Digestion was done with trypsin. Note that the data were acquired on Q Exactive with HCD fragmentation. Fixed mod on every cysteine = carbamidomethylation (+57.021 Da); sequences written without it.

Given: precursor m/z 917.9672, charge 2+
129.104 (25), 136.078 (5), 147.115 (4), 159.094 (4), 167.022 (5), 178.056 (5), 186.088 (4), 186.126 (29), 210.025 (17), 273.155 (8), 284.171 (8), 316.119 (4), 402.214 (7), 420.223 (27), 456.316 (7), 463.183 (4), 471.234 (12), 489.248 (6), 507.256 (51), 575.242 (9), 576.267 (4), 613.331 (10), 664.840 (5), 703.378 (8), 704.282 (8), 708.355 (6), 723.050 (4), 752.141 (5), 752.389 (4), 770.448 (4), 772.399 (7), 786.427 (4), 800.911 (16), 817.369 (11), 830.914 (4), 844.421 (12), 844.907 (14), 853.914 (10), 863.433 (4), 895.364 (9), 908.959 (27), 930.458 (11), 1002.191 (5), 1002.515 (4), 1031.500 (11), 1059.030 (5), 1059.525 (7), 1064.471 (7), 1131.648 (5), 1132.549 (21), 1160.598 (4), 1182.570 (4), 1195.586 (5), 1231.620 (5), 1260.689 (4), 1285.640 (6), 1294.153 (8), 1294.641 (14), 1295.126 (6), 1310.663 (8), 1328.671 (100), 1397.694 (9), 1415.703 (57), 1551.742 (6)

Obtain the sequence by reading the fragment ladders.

Precursor m/z 917.9672 at 2+ works out to 1833.920 Da neutral mass.

From a start of water plus a proton (19.018), the y ions read from the C-terminal end:
y1 147.115: +128.097 = K
y2 284.171: +137.056 = H
y4 575.242: +291.071 = a gap that fits C(+57.02) + M (order open)
y5 704.282: +129.040 = E
y6 817.369: +113.087 = L/I
y7 930.458: +113.089 = L/I
y8 1031.500: +101.042 = T
y9 1132.549: +101.049 = T
y10 1231.620: +99.071 = V
y11 1328.671: +97.051 = P
y12 1415.703: +87.032 = S
How far from the last y ion to MH+? 419.22 = an open gap

Here is the b series, read from the N-terminus and starting from a proton (1.007):
b(n) 420.223: +419.216 = an open gap
b(n) 507.256: +87.033 = S
b(n) 703.378: +196.122 = a gap that fits P + V (order open)
b(n) 1131.648: +428.270 = an open gap
b(n) 1260.689: +129.041 = E
b(n) 1551.742: +291.053 = a gap that fits C(+57.02) + M (order open)
Mass difference, last b ion to MH+ minus H2O: 265.17 = an open gap

What the steps support is [gap 419.216]SPVTTLLE[gap 291.053]HK; they leave the rest open. Any L could be I.

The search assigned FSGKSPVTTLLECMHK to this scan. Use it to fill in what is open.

419.216 = FSGK (calculated 419.217)
291.053 = C[+57.0215]M (calculated 291.071)
Peptide mass: 1833.912 Da (calculated).

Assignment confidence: near certain
Fragment matches: 147.115 y1; 273.155 SGK internal; 284.171 y2; 402.214 b4-H2O; 420.223 b4; 489.248 b5-H2O; 507.256 b5; 575.242 y4; 664.840 y11^2; 703.378 b7; 704.282 y5; 708.355 y12^2; 772.399 y13^2; 800.911 y14^2; 817.369 y6; 844.421 y15^2; 844.907 b15^2; 908.959 prec-H2O^2; 930.458 y7; 1031.500 y8; 1131.648 b11; 1132.549 y9; 1231.620 y10; 1260.689 b12; 1310.663 y11-H2O; 1328.671 y11; 1397.694 y12-H2O; 1415.703 y12; 1551.742 b14